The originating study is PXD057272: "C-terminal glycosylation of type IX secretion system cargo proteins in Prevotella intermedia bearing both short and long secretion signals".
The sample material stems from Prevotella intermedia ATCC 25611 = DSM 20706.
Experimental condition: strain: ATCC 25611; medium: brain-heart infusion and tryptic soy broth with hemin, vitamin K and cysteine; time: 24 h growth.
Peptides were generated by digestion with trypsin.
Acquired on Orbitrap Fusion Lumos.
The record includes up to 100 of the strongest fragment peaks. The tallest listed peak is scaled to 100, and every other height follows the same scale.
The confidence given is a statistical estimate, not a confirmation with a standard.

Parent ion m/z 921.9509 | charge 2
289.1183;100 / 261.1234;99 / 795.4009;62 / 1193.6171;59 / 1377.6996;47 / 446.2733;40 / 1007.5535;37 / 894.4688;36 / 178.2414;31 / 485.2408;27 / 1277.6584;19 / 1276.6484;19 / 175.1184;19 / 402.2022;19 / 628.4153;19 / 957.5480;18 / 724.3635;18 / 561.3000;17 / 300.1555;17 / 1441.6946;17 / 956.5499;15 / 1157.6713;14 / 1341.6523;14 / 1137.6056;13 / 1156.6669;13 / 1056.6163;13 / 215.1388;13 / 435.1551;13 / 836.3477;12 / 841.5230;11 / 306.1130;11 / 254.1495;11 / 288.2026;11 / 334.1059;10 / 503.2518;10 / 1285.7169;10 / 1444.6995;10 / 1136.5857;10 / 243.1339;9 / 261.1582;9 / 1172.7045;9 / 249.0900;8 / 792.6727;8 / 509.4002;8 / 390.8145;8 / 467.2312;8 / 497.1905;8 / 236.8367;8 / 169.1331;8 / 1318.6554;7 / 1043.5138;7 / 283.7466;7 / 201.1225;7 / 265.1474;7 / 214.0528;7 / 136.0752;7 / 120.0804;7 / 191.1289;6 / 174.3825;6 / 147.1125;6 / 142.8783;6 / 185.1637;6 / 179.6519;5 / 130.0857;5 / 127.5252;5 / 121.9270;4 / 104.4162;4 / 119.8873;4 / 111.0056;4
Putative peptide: (+26.02)-DFITM(+15.99)GELVAYDAISR
Estimated probability: 0.85
Other possibilities: none
Mods: an acetaldehyde adduct on the N-terminus and oxidation on M5
Monoisotopic mass: 1841.8870 Da
Precursor mass error: +0.2 ppm
Explained intensity: 68%
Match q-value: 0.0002
Protein match: succinate dehydrogenase (sdhA, A0A0S3UKA6)
Precursor neutral mass: 1841.887 Da
Ions assigned: 289.1183 is b2, 261.1234 is a2, 795.4009 is y7, 1193.6171 is y11, 1377.6996 is y13-64, 446.2733 is y4, 1007.5535 is y9, 894.4688 is y8, 485.2408 is b4-18, 1277.6584 is y12-64 13C, 1276.6484 is y12-64, 175.1184 is y1, 402.2022 is b3, 724.3635 is y6, 561.3000 is y5, 300.1555 is internal-GEL, 1441.6946 is y13, 215.1388 is internal-IT, 435.1551 is internal-TM(+15.99)GE, 836.3477 is b7, 306.1130 is internal-TM(+15.99)G, 334.1059 is internal-M(+15.99)GE, 503.2518 is b4, 1136.5857 is y10, 243.1339 is internal-EL, 261.1582 is internal-FI, 249.0900 is internal-TM(+15.99), 201.1225 is internal-IS, 136.0752 is imm. Y, 120.0804 is imm. F